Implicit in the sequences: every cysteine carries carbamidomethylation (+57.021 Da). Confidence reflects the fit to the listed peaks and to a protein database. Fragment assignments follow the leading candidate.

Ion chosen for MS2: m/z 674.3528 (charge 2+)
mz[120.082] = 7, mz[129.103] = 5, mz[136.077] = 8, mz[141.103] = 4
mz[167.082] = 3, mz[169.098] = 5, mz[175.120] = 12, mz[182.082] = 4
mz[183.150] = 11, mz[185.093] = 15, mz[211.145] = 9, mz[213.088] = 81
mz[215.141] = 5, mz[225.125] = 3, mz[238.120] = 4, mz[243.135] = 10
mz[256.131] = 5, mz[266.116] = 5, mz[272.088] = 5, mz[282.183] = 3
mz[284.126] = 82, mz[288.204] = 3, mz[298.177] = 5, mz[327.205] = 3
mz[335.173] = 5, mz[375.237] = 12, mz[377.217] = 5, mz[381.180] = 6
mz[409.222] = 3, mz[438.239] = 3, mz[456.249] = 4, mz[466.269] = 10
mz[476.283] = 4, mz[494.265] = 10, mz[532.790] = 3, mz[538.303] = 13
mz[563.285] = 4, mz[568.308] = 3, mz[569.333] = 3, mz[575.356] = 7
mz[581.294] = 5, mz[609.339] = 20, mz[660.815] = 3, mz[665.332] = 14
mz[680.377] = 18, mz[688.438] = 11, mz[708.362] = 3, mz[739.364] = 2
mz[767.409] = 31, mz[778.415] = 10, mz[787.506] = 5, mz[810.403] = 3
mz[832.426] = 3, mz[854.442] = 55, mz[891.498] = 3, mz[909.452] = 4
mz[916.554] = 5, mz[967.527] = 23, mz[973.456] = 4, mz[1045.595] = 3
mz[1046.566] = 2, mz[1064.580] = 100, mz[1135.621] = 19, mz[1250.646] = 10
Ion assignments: 175.120 is y1 | 288.204 is y2 | 375.237 is y3 | 538.303 is y4 | 609.339 is y5 | 680.377 is y6 | 767.409 is y7 | 854.442 is y8 | 967.527 is y9 | 1064.580 is y10 | 532.790 is y10^2+ | 1135.621 is y11 | 568.308 is y11^2+ | 1250.646 is y12 | 213.088 is b2 | 284.126 is b3 | 381.180 is b4 | 494.265 is b5 | 581.294 is b6 | 739.364 is b8 | 810.403 is b9 | 1046.566 is y10-18 | 266.116 is b3-18 | 563.285 is b6-18 | 185.093 is a2 | 256.131 is a3 | 466.269 is a5 | 141.103 is internal AP-28 | 169.098 is internal AP | 183.150 is internal PL-28 | 211.145 is internal PL | 282.183 is internal APL | 298.177 is internal PLS | 456.249 is internal PLSSA | 136.077 is imm. Y
Proposed peptide: PDAPLSSAAYSIR
Probability correct: 99%
Mods: none
Elemental formula: C59H94N16O20
Theoretical neutral mass: 1346.6830 Da
Precursor error: +5.9 ppm
From protein: Protein FAM3B (FAM3B, P58499)
Location: 33-45

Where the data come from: Material from Homo sapiens was analysed. Fragmentation | HCD.